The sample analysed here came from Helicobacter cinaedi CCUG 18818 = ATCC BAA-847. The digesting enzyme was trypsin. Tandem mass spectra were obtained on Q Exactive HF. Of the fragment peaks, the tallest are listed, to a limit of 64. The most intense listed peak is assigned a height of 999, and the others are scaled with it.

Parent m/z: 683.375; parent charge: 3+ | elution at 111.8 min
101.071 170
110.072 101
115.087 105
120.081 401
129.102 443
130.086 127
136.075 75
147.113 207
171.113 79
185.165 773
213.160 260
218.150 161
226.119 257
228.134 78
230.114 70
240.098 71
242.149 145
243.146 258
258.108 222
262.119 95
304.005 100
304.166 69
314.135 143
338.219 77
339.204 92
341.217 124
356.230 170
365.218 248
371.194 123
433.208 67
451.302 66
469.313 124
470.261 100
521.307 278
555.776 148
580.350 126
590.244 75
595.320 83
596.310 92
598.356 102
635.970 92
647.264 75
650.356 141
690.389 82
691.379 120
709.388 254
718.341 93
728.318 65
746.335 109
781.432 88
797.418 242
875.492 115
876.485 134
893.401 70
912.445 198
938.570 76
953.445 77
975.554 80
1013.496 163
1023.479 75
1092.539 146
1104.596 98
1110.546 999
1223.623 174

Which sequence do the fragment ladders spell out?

The 3+ precursor ion, m/z 683.375, has neutral mass 2047.103 Da.

From the C-terminus, the y series, with water plus one proton (19.018) as its origin:
y1 147.113: +128.095 = K
y2 218.150: +71.037 = A
y3 365.218: +147.068 = F
y(n) 521.307: +156.089 = a mass that would fit R, or G + V
y(n) 650.356: +129.049 = E
y(n) 797.418: +147.062 = F
y(n) 912.445: +115.027 = D
y(n) 1013.496: +101.051 = T
y(n) 1110.546: +97.050 = P
y(n) 1223.623: +113.077 = L/I
From the last y ion to the intact peptide (MH+): 824.49 = a gap, not read here

The b ions, taken from the N-terminus, build up from a proton (1.007):
b2 213.160: +212.153 = a mass that would fit L/I + V
b3 341.217: +128.057 = Q
b4 470.261: +129.044 = E
b(n) 938.570: +468.309 = a gap, not read here

b 470.261 plus y 1223.623 differs from the neutral mass plus two protons by 355.23 = a gap, not read here

From these steps alone: {212.153}QE{355.23}LPTDFE{156.089}FAK. L is written for L/I.

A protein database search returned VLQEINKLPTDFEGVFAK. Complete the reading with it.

VL accounts for the 212.153 gap (calc. 212.152).
INK accounts for the 355.23 gap (calc. 355.222).
GV accounts for the 156.089 gap (calc. 156.090).
The peptide's calculated mass is 2047.099 Da.

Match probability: 99%
Annotated peaks: 147.113 (y1), 218.150 (y2), 365.218 (y3), 521.307 (y5), 650.356 (y6), 797.418 (y7), 912.445 (y8), 1013.496 (y9), 1110.546 (y10), 555.776 (y10²⁺), 1223.623 (y11), 213.160 (b2), 341.217 (b3), 470.261 (b4), 938.570 (b8), 129.102 (y1-H2O), 130.086 (y1-NH3), 1092.539 (y10-H2O), 185.165 (a2), 228.134 (int. IN), 230.114 (int. QE-CO), 240.098 (int. QE-H2O), 242.149 (int. LQ), 243.146 (int. NK), 258.108 (int. QE), 304.166 (int. GVF), 314.135 (int. PTD), 356.230 (int. INK), 371.194 (int. LQE), 433.208 (int. FEGV), 469.313 (int. INKL), 590.244 (int. PTDFE), 647.264 (int. PTDFEG), 101.071 (Q immonium), 120.081 (F immonium)